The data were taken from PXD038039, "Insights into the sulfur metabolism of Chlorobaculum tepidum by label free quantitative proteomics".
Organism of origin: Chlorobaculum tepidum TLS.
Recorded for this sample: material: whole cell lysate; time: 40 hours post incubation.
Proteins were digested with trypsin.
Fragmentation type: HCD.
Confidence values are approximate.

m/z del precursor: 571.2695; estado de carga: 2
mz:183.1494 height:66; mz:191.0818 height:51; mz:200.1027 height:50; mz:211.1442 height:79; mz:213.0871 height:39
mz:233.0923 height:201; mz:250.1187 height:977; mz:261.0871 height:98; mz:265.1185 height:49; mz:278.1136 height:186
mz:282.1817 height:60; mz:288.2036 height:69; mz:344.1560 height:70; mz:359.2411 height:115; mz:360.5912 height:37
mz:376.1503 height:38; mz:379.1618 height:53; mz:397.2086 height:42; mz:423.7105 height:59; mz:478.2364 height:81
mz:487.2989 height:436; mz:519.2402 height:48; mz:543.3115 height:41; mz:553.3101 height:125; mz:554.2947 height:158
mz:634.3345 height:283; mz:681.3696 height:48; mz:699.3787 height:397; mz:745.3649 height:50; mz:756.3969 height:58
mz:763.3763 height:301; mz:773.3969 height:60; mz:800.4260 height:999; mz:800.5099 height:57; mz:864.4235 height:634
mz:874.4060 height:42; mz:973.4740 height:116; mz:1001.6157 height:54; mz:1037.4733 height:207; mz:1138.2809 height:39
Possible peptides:
  NYTEM(ox)GAALR (prob. 0.99)
PTMs: oxidation on M5
Elemental formula: C47H76N14O17S
Theoretical neutral mass: 1140.5234 Da
Precursor mass error: +1.0 ppm
Explained intensity: 72%
Cleavages seen: 6 of 9
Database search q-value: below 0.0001
Protein match: NmrA-like domain-containing protein (CT1084, Q8KDG6)
Protein positions: 252-261
Organism: Chlorobaculum tepidum
Neutral mass: 1140.524 Da
Order not fixed by the main ion series: N1-Y2, G6-A7, L9-R10
Peak identities:
- y2, 288.2036
- y3, 359.2411
- y5, 487.2989
- y6, 634.3345
- y7, 763.3763
- y8, 864.4235
- b2, 278.1136
- b3, 379.1618
- y7-CH4SO, 699.3787
- y7-H2O, 745.3649
- y8-CH4SO, 800.4260
- y8-H2O^2, 423.7105
- b2-NH3, 261.0871
- a2, 250.1187
- internal GAA, 200.1027
- internal YT, 265.1185